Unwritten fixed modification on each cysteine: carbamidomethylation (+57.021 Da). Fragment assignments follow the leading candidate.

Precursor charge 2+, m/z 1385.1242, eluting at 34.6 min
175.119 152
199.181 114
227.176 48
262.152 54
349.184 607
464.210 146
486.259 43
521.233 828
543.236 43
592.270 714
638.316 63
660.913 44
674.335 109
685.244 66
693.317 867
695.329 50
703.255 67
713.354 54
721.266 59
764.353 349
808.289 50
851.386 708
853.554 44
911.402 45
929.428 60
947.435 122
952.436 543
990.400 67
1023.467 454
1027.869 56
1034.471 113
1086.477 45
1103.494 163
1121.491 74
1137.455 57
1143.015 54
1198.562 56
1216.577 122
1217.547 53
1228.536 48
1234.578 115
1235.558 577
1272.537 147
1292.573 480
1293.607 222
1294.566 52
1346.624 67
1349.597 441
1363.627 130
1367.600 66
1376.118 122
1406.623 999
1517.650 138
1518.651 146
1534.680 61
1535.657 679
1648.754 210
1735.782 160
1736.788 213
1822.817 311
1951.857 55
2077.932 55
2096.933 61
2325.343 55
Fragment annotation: y1 175.12 | y2 262.15 | y3 349.18 | y4 464.21 | y5 521.23 | y6 592.27 | y7 693.32 | y8 764.35 | y9 851.39 | y10 952.44 | y11 1023.47 | y13 1235.56 | y14 1292.57 | y15 1349.60 | y16 1406.62 | y17 1535.66 | y18 1648.75 | y19 1735.78 | y20 1822.82 | y21 1951.86 | y27 2+ 1228.54 | b2 227.18 | b5 486.26 | b7 674.34 | b10 947.44 | b11 1034.47 | b12 1121.49 | b13 1234.58 | b14 1363.63 | b17 1534.68 | y13-H2O 1217.55 | y17-H2O 1517.65 | y17-NH3 1518.65 | b8-H2O 713.35 | b10-H2O 929.43 | b12-H2O 1103.49 | b13-H2O 1216.58 | a2 199.18 | precursor-H2O 2+ 1376.12 | y19 iso1 1736.79
Match: LLSGDSTGSESSIEGGGPDATSATAGDSSR
Estimated confidence: 99%
Modifications: none; Theoretical neutral mass: 2768.2220 Da; Explained intensity: 88%; Backbone bonds with an ion: 24 of 29; Organism: Homo sapiens; Order taken from the database: G4-D5, S6-T7, G8-S9, P18-D19

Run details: The specimen is from Homo sapiens. The peptides come from proteins digested with trypsin. These are HCD spectra.